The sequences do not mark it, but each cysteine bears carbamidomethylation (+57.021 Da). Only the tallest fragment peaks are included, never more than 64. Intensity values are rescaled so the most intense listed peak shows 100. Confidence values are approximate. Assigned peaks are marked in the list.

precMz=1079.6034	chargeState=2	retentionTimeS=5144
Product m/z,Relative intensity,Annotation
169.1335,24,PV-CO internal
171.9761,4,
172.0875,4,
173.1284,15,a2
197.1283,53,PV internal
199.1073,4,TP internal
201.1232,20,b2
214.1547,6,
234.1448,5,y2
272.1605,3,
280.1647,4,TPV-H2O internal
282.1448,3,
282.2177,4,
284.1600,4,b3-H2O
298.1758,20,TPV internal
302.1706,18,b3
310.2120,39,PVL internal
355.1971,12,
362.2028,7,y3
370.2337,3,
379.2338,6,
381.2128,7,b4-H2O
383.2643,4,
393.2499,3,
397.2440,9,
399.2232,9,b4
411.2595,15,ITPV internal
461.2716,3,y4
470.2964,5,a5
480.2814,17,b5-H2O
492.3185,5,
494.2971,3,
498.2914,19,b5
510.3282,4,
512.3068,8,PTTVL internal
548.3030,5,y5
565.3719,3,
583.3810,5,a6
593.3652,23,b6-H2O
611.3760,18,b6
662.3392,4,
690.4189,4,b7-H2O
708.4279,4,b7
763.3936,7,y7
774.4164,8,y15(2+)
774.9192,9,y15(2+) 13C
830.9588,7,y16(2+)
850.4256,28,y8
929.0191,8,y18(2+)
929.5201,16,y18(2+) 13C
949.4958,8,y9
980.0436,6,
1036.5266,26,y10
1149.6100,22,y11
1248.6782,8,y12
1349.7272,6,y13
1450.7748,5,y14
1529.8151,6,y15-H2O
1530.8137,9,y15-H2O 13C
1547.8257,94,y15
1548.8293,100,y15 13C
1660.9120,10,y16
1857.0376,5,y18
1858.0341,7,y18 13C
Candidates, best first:
  SITPVLPTTVLSVSTNSVQSK [very high, 99%]
Mods: none; Calculated monoisotopic mass: 2157.1893 Da; Mass error: +1.4 ppm; Explained intensity: 90%; Bond coverage: 17 of 20; Protein match: Histidine biosynthesis trifunctional protein (A0A0F7SME1); Taxon: Phaffia rhodozyma

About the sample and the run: The sample was obtained from Phaffia rhodozyma. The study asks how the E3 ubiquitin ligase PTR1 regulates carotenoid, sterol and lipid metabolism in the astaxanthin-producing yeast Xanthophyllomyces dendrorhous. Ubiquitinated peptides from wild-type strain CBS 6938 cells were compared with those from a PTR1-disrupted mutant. Recorded for this sample: strain: CBS 6938; material: cells; time: 12 h culture; extract: K-ε-GG ubiquitin remnant peptide enrichment. The enzyme used for digestion was trypsin. Acquisition details: instrument Q Exactive HF-X, fragmentation HCD.